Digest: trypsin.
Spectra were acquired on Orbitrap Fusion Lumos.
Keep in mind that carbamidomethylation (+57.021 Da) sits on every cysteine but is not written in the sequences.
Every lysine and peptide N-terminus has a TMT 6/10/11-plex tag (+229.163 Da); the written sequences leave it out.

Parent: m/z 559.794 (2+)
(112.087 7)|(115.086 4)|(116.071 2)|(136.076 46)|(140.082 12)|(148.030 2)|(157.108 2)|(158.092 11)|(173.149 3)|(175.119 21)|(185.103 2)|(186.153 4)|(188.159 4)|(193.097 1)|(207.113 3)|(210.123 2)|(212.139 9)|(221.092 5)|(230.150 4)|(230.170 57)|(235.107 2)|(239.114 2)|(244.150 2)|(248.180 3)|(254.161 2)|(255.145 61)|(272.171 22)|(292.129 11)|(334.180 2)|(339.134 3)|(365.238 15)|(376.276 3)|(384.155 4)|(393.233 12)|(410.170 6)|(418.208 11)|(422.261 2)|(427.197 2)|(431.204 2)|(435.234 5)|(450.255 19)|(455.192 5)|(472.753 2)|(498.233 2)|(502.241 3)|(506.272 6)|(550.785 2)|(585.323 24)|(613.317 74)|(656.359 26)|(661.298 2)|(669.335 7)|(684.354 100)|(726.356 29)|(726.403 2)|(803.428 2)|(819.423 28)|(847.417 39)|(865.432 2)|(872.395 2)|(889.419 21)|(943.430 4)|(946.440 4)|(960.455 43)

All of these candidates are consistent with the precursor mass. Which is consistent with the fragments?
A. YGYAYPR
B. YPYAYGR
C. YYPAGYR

Choice A, YGYAYPR. b and y ions matched: 11 for A, 3 for B and 3 for C.

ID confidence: 0.99
Fragment annotation: R-NH3 immonium at 112.087 | Y immonium at 136.076 | y1-H2O at 157.108 | y1-NH3 at 158.092 | y1 at 175.119 | internal GY-CO at 193.097 | internal YA-CO at 207.113 | internal GY at 221.092 | tag ion at 230.170 | internal YA at 235.107 | y2-H2O at 254.161 | y2-NH3 at 255.145 | y2 at 272.171 | internal GYA at 292.129 | a1 at 365.238 | b1 at 393.233 | y3-NH3 at 418.208 | a2 at 422.261 | y3 at 435.234 | b2 at 450.255 | internal GYAY at 455.192 | y4 at 506.272 | p-H2O++ at 550.785 | a3 at 585.323 | b3 at 613.317 | a4 at 656.359 | y5 at 669.335 | b4 at 684.354 | y6 at 726.356 | a5 at 819.423 | b5 at 847.417